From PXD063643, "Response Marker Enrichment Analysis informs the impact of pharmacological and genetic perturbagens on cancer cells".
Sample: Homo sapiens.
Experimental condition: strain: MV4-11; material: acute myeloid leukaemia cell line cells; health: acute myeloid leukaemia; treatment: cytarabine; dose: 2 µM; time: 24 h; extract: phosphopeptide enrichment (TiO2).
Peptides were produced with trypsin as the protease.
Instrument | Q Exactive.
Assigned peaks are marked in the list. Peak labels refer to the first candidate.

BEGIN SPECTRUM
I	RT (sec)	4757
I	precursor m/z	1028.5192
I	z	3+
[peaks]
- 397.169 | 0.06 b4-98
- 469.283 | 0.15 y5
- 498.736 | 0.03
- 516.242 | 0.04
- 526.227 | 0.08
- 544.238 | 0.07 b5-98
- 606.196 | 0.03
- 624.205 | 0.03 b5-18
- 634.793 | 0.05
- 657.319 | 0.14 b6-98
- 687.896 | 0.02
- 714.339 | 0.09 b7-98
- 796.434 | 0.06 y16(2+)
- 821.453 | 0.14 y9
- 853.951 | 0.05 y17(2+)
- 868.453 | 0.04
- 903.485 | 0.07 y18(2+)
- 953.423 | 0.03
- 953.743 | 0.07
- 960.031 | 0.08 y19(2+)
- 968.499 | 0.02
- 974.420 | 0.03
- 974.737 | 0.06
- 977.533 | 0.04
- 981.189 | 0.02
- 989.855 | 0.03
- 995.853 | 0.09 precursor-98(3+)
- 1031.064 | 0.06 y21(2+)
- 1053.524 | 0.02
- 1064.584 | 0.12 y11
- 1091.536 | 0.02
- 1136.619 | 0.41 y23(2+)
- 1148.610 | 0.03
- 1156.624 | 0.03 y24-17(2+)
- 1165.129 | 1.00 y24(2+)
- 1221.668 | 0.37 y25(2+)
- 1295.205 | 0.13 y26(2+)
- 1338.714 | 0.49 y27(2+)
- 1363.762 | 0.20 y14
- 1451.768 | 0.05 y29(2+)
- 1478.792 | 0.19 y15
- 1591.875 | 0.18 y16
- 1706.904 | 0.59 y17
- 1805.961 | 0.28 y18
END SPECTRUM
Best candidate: T(ph)PESFLGPNAALVDLDSLVSRPGPTPPGAK, very high, 98%
Molecular formula: C134H216N35O46P; Calculated monoisotopic mass: 3082.5376 Da; Cleavages seen: 16 of 29; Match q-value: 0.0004; Measured neutral mass: 3082.536 Da